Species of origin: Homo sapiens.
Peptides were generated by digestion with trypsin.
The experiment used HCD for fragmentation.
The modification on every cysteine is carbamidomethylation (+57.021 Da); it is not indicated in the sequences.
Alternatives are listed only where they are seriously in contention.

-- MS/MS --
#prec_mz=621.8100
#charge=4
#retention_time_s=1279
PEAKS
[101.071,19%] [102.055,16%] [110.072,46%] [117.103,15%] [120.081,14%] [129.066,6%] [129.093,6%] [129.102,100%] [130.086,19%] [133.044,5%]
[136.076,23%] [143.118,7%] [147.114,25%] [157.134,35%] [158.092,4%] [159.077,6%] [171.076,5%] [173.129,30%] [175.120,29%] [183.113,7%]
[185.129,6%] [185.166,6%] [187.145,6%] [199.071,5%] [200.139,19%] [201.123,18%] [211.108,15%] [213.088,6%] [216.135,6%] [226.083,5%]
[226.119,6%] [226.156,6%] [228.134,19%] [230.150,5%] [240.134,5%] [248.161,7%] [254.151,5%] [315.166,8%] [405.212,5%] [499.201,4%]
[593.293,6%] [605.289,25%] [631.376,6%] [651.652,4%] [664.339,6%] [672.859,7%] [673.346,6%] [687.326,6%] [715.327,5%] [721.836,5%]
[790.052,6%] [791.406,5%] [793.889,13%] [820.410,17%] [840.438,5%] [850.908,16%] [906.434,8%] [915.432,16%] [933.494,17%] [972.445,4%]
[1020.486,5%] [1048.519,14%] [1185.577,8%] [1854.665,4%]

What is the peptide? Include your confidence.
VQSLNIENGSEKHDLSKAETER 0.90

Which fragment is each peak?
110.072 is immonium H, 175.120 is y(1), 605.289 is y(5), 200.139 is a(2), 101.071 is immonium Q, 228.134 is b(2), 820.410 is y(7), 933.494 is y(8), 850.908 is y(15)(2+), 102.055 is immonium E, 915.432 is y(16)(2+), 211.108 is b(2)-17, 1048.519 is y(9), 793.889 is y(14)(2+), 315.166 is b(3), 1185.577 is y(10), 906.434 is y(16)-18(2+), 593.293 is y(10)(2+), 1020.486 is y(18)-17(2+), 405.212 is y(3), 158.092 is y(1)-17

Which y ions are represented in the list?
y1, y3, y5, y7, y8, y9, y10, y14, y15 and y16.

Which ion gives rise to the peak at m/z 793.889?
m/z 793.889 = y(14)(2+); the last 14 residues (GSEKHDLSKAETER), charge 2+.

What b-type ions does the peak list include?
b2 and b3.

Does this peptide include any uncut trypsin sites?
Count: 2. Location: after K12 and K17.